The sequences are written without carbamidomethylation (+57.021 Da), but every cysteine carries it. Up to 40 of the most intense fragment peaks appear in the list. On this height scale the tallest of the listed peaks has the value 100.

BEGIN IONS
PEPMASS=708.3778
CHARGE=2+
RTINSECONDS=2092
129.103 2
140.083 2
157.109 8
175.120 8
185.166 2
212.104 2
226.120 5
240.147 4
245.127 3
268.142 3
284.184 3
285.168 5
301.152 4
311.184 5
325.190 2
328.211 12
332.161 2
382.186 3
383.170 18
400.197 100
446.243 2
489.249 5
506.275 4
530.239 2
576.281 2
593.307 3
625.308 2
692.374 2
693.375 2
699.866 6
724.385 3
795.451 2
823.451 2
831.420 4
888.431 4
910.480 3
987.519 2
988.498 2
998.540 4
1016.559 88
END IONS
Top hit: RQDPQVVSPFSR [very strong]
Mods: none; Elemental formula: C61H98N20O19; Calculated monoisotopic mass: 1414.7317 Da; Share of listed intensity explained: 84%; From protein: Transcriptional repressor NF-X1 (NFX1, Q12986); Protein positions: 319-330; Organism: Homo sapiens; Measured neutral mass: 1414.741 Da
Explained peaks:
y1-18	157.11
y1	175.12
internal-PQ	226.12
y2-17	245.13
b2-17	268.14
b2	285.17
internal-PQV	325.19
internal-SPF	332.16
b3-18	382.19
b3-17	383.17
b3	400.20
y4-17	489.25
y4	506.28
y5-17	576.28
y5	593.31
b5	625.31
y6	692.37
parent-17(2+)	699.87
b6	724.39
a7	795.45
b7	823.45
b8	910.48
y9-18	998.54
y9	1016.56

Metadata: Sample origin: Homo sapiens. The sample was digested using trypsin. The peptide ions were fragmented by HCD.